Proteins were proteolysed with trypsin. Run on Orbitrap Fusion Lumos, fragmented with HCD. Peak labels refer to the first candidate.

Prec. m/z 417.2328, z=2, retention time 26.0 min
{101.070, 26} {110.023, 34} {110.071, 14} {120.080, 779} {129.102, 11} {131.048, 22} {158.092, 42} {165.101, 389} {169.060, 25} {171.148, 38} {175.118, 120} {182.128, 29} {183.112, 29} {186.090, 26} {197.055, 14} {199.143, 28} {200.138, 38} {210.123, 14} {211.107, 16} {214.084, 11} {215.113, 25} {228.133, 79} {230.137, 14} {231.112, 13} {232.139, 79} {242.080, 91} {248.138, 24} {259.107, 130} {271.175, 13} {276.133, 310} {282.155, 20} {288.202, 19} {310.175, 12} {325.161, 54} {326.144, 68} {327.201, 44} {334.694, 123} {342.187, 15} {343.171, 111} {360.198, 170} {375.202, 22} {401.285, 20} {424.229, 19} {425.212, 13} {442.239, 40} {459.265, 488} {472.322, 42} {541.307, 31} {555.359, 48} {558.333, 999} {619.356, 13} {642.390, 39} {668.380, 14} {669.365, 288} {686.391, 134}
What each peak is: y1 175.118 | y2 232.139 | y3 360.198 | y4 459.265 | y4++ 230.137 | y5 558.333 | y6 686.391 | b2 276.133 | b3 375.202 | y1-NH3 158.092 | y2-NH3 215.113 | y3-H2O 342.187 | y3-NH3 343.171 | y4-NH3 442.239 | y5-NH3 541.307 | y6-NH3 669.365 | b2-NH3 259.107 | a2 248.138 | internal-VV-CO 171.148 | internal-VV 199.143 | internal-QV-CO 200.138 | internal-QV 228.133 | internal-QVV 327.201 | immonium Q 101.070 | immonium F 120.080
Top candidate: FQVVQGR
Confidence: 99%
PTMs: none
Elemental formula: C37H60N12O10
Theoretical neutral mass: 832.4555 Da
Precursor error: -5.4 ppm
Share of listed intensity explained: 76%
Cleavages seen: 6 of 6
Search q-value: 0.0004
Measured neutral mass: 832.451 Da
Order taken from the database: none